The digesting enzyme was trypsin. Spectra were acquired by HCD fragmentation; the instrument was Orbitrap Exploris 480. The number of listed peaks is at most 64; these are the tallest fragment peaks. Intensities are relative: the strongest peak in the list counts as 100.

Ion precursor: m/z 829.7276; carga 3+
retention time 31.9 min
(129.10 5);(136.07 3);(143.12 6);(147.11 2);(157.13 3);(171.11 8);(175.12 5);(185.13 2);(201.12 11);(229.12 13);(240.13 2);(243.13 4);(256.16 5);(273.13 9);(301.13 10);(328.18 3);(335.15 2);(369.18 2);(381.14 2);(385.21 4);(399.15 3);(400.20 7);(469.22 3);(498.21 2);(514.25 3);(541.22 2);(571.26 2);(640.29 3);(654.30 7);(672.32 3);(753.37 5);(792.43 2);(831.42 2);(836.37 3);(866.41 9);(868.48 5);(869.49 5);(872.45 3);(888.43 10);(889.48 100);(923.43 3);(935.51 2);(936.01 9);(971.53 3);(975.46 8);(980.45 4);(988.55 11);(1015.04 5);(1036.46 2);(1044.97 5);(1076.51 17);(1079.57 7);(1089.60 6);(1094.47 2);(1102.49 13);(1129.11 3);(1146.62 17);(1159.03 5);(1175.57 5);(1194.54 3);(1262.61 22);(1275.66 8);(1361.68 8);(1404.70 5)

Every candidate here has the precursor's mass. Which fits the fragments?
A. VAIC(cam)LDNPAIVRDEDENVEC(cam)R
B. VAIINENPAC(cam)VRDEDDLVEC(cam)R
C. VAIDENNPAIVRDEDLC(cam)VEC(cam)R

C, VAIDENNPAIVRDEDLC(cam)VEC(cam)R.

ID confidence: very strong, 99%
Ion assignments: 143.12 (a2), 171.11 (b2), 175.12 (y1), 335.15 (y2), 836.37 (y6), 866.41 (y14^2), 923.43 (y15^2), 980.45 (y16^2), 1036.46 (y17-NH3^2), 1044.97 (y17^2), 1102.49 (y18^2), 1159.03 (y19^2), 1194.54 (y20^2), 1275.66 (b12-NH3)
Probably mixed in: AAIEEGTVPGGGVAYIR [z=2] - 256.16 (b3), 385.21 (b4), 514.25 (b5), 672.32 (b7), 792.43 (y8), 889.48 (y9), 988.55 (y10), 1089.60 (y11), 1146.62 (y12), 1404.70 (y14)